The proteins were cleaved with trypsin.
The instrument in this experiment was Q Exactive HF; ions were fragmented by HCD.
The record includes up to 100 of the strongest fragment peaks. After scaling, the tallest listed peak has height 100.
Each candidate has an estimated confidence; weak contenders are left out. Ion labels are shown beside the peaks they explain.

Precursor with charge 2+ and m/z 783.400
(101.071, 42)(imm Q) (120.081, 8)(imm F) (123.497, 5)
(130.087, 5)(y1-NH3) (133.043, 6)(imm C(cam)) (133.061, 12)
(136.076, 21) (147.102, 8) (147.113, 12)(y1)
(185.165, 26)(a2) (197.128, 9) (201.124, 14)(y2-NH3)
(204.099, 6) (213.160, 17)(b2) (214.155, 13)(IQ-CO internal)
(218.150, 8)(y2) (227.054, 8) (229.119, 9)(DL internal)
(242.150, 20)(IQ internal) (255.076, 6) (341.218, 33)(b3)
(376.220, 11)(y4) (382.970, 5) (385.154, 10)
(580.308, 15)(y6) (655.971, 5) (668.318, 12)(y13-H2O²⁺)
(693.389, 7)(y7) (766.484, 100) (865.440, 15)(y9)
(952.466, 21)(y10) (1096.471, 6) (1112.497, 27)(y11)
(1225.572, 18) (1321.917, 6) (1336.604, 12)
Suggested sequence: VIQLC(cam)SGDLGFSAAK (prob. 99%)
PTMs: carbamidomethylation on C5
Matched intensity: 58%
Cleavages seen: 10 of 14
Observed mass: 1564.785 Da
Residues whose order the peaks leave open: V1-I2, G7-D8, G10-F11, S12-A13